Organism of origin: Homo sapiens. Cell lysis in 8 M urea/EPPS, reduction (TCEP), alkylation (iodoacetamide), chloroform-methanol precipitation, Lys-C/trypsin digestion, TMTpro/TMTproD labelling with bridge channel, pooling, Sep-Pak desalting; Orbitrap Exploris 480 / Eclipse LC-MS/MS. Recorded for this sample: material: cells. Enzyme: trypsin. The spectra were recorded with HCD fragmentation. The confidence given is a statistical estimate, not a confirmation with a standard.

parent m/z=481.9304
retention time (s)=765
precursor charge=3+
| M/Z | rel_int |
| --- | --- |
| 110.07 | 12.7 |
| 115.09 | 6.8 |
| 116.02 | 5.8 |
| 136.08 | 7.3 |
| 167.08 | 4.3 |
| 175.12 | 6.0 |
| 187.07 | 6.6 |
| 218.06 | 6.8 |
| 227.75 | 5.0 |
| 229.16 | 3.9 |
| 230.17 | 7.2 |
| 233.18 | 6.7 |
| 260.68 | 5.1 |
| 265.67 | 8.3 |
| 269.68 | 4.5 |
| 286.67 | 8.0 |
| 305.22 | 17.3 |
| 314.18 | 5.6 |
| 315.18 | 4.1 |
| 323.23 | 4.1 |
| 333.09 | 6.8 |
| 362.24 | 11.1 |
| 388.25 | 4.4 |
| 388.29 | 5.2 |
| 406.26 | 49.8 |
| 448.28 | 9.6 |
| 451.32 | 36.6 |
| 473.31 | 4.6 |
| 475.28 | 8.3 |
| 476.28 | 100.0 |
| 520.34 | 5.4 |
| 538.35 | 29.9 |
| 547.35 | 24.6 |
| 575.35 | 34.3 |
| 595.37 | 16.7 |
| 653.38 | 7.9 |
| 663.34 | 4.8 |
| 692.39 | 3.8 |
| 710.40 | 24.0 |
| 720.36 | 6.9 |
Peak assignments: 260.68 y2-H2O 2+, 269.68 y2 2+, 305.22 tag ion, 406.26 b1, 451.32 y1, 520.34 y2-H2O, 538.35 y2, 595.37 y3, 663.34 b3, 720.36 b4
Peptide call: [TMTpro]-TPC[Carbamidomethyl]GEGSK[TMTpro] - 99%
Modified residues: a TMTpro tag on the N-terminus, carbamidomethylation on C3 and a TMTpro tag on K8
Theoretical neutral mass: 1442.7685 Da
Mass error: +0.6 ppm
Cleavages seen: 6 of 7
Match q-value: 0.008
Neutral mass: 1442.769 Da
Residues the ladder does not order: P2-C3